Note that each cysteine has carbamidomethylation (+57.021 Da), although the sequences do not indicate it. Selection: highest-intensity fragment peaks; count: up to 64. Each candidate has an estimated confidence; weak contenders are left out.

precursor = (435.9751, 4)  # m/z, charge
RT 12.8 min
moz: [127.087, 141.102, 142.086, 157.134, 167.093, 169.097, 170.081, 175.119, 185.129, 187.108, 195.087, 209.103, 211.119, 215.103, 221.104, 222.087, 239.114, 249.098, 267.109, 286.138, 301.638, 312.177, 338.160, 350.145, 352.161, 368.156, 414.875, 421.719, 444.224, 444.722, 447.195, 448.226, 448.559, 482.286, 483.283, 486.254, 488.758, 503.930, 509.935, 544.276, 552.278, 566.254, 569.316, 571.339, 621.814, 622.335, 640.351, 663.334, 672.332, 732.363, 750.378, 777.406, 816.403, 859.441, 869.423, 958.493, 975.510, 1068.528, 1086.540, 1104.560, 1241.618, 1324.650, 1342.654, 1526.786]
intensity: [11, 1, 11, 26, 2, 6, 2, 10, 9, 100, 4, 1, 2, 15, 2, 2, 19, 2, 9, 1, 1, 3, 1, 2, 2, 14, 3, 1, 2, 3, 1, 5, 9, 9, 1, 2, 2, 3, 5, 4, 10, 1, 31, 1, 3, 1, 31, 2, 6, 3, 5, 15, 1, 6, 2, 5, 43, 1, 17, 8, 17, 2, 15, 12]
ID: DVAITHEPTHASGLHR (0.99)
Molecular formula: C74H117N25O24 | Theoretical neutral mass: 1739.8703 Da | Error: +0.6 ppm | Intensity explained: 82% | Backbone bonds with an ion: 12 of 15 | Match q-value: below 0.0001 | From protein: Uncharacterized protein (SMACR_03783, A0A8S8ZGV5) | Position in protein: 303-318 | Organism: Sordaria macrospora | Observed mass: 1739.871 Da | Order taken from the database: D1-V2, P8-T9, G13-L14
Labelled peaks: 187.108 is a2, 975.510 is y9, 569.316 is y5, 640.351 is y6, 157.134 is int AI-CO, 239.114 is int TH, 1086.540 is y10-H2O, 1241.618 is y11, 1342.654 is y12, 777.406 is y7, 215.103 is b2, 368.156 is int THE, 1526.786 is y14, 175.119 is y1, 552.278 is y5-NH3, 267.109 is int HE, 482.286 is y4, 448.559 is y12^3 13C, 185.129 is int AI, 1104.560 is y10, 448.226 is y12^3, 958.493 is y9-NH3, 544.276 is y10-NH3^2, 312.177 is y2, 249.098 is int HE-H2O, 221.104 is int TH-H2O, 1324.650 is y12-H2O, 211.119 is int TH-CO, 350.145 is int THE-H2O, 622.335 is y6-H2O, 209.103 is int HA, 286.138 is b3

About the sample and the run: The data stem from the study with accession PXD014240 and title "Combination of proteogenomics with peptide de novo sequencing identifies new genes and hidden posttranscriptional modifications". Origin (species): Sordaria macrospora. Protease: trypsin.